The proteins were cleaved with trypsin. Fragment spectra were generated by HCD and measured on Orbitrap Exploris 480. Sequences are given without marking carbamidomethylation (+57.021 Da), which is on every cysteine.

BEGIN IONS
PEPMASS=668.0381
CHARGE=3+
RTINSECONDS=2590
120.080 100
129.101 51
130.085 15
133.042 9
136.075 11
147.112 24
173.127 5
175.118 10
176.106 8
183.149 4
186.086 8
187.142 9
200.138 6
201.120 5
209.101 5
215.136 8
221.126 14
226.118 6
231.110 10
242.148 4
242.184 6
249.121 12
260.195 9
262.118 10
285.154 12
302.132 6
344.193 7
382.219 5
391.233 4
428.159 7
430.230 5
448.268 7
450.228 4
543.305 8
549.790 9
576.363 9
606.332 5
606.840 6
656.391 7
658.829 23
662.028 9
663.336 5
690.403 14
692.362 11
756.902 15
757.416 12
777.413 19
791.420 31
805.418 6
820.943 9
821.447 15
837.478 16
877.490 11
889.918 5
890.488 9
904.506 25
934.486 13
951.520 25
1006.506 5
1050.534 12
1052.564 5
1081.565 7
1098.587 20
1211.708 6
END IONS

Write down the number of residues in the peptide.
A total of 17 residues.

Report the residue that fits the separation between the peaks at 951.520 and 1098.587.
Between the peaks lies a gap of 147.067, matching phenylalanine (F), for which the residue mass is 147.068.

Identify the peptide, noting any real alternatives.
FTLKSDVLFNFNKSTLK
Chance of being right: 99%
Other contenders: n/a

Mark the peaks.
120.080 [immonium F], 129.101 [y1-H2O+], 791.420 [b7+], 951.520 [y8+], 904.506 [b8+], 147.112 [y1+], 1098.587 [y9+], 837.478 [y7+], 130.085 [y1-NH3+], 821.447 [y14++ M+1], 756.902 [y13++], 690.403 [y6+], 221.126 [a2+], 934.486 [y8-NH3+], 249.121 [b2+], 692.362 [b6+], 877.490 [y15++], 262.118 [int. FN], 231.110 [b2-H2O+], 662.028 [precursor-H2O+++], 549.790 [y9++], 260.195 [y2+], 820.943 [y14++], 187.142 [int. TL-CO], 576.363 [y5+], 215.136 [int. TL], 1081.565 [y9-NH3+], 344.193 [b3-H2O+], 448.268 [y4+], 242.184 [y2-H2O+], 302.132 [int. SDV], 606.332 [y10++]